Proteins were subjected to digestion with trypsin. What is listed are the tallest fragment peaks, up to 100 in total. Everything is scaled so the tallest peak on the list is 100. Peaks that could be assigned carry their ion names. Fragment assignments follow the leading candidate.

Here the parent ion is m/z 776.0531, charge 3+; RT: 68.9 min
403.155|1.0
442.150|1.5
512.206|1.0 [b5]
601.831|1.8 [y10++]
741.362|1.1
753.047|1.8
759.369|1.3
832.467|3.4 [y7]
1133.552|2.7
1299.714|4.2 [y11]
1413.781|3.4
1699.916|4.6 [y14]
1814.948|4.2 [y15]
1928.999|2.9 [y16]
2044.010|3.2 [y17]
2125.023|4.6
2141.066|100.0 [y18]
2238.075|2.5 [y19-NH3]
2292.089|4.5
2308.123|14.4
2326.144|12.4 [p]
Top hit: ANPDNDWTLPQEIVDKTIEK [90%]
Modifications: none
Formula: C102H160N26O36
Calculated mass: 2325.1489 Da
Error: -4.9 ppm
Bonds covered: 8 of 19
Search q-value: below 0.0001
Observed mass: 2325.137 Da
Order not fixed by the main ion series: A1-N2, W7-L9, Q11-I13, V14-K20